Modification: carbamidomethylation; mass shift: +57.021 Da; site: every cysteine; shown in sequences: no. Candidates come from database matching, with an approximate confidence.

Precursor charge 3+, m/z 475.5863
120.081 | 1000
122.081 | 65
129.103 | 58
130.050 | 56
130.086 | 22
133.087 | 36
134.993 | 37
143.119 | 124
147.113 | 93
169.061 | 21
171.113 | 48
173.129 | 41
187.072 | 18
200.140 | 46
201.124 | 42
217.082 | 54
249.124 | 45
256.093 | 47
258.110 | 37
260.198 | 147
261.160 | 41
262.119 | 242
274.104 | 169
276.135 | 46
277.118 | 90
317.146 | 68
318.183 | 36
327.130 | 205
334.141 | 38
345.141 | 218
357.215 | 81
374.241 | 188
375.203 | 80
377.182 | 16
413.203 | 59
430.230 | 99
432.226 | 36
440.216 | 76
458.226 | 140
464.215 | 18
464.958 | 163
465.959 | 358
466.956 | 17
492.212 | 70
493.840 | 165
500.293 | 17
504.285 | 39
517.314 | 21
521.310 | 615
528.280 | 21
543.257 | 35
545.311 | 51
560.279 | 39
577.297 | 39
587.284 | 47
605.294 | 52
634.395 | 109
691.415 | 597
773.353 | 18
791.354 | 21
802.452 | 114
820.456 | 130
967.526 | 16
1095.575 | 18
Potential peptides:
  ISEGAFEGLFNLK, secure, 99%
Explained intensity: 77%
From protein: Leucine-rich repeat-containing protein 4 (LRRC4, Q9HBW1)
Protein positions: 187-199
Protein's organism: Homo sapiens
Measured neutral mass: 1423.737 Da
Ions assigned:
120.081 | 1000 [imm F]
122.081 | 65 [n/a]
129.103 | 58 [y1-H2O]
130.050 | 56 [n/a]
130.086 | 22 [y1-NH3]
133.087 | 36 [n/a]
134.993 | 37 [n/a]
143.119 | 124 [int(GL-CO)]
147.113 | 93 [y1]
169.061 | 21 [int(EG-H2O)]
171.113 | 48 [int(GL)]
173.129 | 41 [a2]
187.072 | 18 [int(EG)]
200.140 | 46 [n/a]
201.124 | 42 [b2]
217.082 | 54 [int(SE)]
249.124 | 45 [int(FE-CO)]
256.093 | 47 [int(SEG-H2O)]
258.110 | 37 [int(EGA)]
260.198 | 147 [y2]
261.160 | 41 [y4^2]
262.119 | 242 [int(FN)]
274.104 | 169 [int(SEG)]
276.135 | 46 [int(GAF)]
277.118 | 90 [int(FE)]
317.146 | 68 [n/a]
318.183 | 36 [int(GLF)]
327.130 | 205 [n/a]
334.141 | 38 [int(FEG)]
345.141 | 218 [int(SEGA)]
357.215 | 81 [y3-NH3]
374.241 | 188 [y3]
375.203 | 80 [int(LFN)]
377.182 | 16 [n/a]
413.203 | 59 [n/a]
430.230 | 99 [a5]
432.226 | 36 [int(GLFN)]
440.216 | 76 [b5-H2O]
458.226 | 140 [b5]
464.215 | 18 [n/a]
464.958 | 163 [n/a]
465.959 | 358 [n/a]
466.956 | 17 [n/a]
492.212 | 70 [n/a]
493.840 | 165 [n/a]
500.293 | 17 [n/a]
504.285 | 39 [y4-NH3]
517.314 | 21 [n/a]
521.310 | 615 [y4]
528.280 | 21 [n/a]
543.257 | 35 [n/a]
545.311 | 51 [n/a]
560.279 | 39 [n/a]
577.297 | 39 [a6]
587.284 | 47 [b6-H2O]
605.294 | 52 [b6]
634.395 | 109 [y5]
691.415 | 597 [y6]
773.353 | 18 [b8-H2O]
791.354 | 21 [b8]
802.452 | 114 [y7-H2O]
820.456 | 130 [y7]
967.526 | 16 [y8]
1095.575 | 18 [y10]

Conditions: The sample was prepared from Homo sapiens. The method of fragmentation was HCD.